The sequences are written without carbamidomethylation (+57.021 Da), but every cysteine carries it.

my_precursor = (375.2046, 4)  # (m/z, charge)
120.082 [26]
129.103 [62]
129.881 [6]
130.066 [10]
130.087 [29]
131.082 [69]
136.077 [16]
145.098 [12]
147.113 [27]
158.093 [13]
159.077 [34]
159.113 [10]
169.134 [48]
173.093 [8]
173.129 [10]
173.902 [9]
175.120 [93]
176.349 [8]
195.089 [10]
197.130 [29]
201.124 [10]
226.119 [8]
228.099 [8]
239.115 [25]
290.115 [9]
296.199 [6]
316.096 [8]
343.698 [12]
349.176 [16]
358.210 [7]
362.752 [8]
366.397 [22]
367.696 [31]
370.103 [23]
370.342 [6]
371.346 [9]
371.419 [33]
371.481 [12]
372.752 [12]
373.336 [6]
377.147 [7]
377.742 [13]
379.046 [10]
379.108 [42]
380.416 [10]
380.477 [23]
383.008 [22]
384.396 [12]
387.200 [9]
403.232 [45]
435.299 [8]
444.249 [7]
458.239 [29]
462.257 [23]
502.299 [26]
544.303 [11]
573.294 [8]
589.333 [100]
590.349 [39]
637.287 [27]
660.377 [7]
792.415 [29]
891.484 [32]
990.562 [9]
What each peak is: 147.113 [y1], 349.176 [y3], 462.257 [y4], 590.349 [y5], 792.415 [y7], 891.484 [y8], 990.562 [y9], 544.303 [y10^2], 173.093 [b2], 129.103 [y1-H2O], 130.087 [y1-NH3], 444.249 [y4-H2O], 145.098 [a2]
Leading candidate: ATTHPVVSDKLSDK [confident]
Modifications: none
Precursor error: +3.9 ppm
Share of listed intensity explained: 22%
Bond coverage: 9 of 13
Measured neutral mass: 1496.789 Da
Residues the ladder does not order: A1-T2, T3-H4, S8-D9, S12-D13

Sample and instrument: The sample was sourced from Arabidopsis thaliana. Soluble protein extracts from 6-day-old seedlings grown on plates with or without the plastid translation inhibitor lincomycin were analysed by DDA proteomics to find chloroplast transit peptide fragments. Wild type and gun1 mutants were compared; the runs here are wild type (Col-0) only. Sample details: strain: Col-0; genotype: wild type; material: seedlings (cotyledons); treatment: lincomycin; time: 6 days after sowing; extract: soluble protein fraction. Enzyme: trypsin. Instrument for these spectra: Q Exactive.